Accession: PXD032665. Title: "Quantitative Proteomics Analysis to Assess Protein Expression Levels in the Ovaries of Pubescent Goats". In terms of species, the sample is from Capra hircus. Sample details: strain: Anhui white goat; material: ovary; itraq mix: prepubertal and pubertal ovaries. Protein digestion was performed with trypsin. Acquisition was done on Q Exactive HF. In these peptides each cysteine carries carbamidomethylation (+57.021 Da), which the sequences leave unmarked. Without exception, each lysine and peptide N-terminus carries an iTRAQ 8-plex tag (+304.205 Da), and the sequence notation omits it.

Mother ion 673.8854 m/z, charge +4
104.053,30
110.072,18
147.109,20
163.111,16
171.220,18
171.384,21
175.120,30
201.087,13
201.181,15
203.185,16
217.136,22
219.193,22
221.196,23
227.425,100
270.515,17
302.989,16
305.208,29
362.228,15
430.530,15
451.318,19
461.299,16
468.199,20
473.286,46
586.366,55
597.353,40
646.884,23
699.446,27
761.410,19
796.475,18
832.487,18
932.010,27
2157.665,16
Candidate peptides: {"GVNADKVGIEAAEMLLANLR": 0.99}
Mods: only the fixed ones
Formula: C103[13C]14H202N32[15N]2O35S
Matched intensity: 49%
Measured neutral mass: 2691.512 Da
Annotation: immonium M = 104.053; y1 = 175.120; EA internal = 201.087; cleaved tag = 305.208; b1 = 362.228; b2 = 461.299; y4 = 473.286; y5 = 586.366; b6++ = 597.353; b7++ = 646.884; y6 = 699.446; b5 = 761.410; b10++ = 796.475; b13++ = 932.010